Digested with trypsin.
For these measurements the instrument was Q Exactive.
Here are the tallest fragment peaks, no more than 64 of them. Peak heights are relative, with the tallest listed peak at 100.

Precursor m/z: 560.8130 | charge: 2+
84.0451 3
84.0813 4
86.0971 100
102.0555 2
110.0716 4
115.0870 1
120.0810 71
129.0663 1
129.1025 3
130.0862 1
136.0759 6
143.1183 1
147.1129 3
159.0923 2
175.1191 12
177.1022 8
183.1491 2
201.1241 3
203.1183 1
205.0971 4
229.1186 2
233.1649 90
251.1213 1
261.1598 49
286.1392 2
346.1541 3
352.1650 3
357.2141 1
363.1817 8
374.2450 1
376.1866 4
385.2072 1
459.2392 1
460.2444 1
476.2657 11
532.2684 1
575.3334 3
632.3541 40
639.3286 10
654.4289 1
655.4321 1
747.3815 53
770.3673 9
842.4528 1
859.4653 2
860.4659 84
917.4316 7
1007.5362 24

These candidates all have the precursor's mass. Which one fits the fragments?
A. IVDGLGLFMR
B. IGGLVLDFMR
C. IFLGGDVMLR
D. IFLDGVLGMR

Option D: IFLDGVLGMR. How many b and y ions match? 3 for A, 2 for B, 6 for C and 10 for D.

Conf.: firm, 99%
Fragment ions: 86.10 -> Imm-L/I | 120.08 -> Imm-F | 175.12 -> y1 | 201.12 -> int LD-CO | 229.12 -> int LD | 233.16 -> a2 | 261.16 -> b2 | 286.14 -> int LDG | 346.15 -> y3-NH3 | 363.18 -> y3 | 374.25 -> b3 | 376.19 -> int FLD | 385.21 -> int LDGV | 459.24 -> y4-NH3 | 476.27 -> y4 | 575.33 -> y5 | 632.35 -> y6 | 747.38 -> y7 | 842.45 -> y8-H2O | 860.47 -> y8 | 1007.54 -> y9
Likely interfering peptide: GFFMGLYMR/2 at m/z 561.27, with 205.10 -> b2 | 352.17 -> b3 | 639.33 -> y5 | 770.37 -> y6 | 917.43 -> y7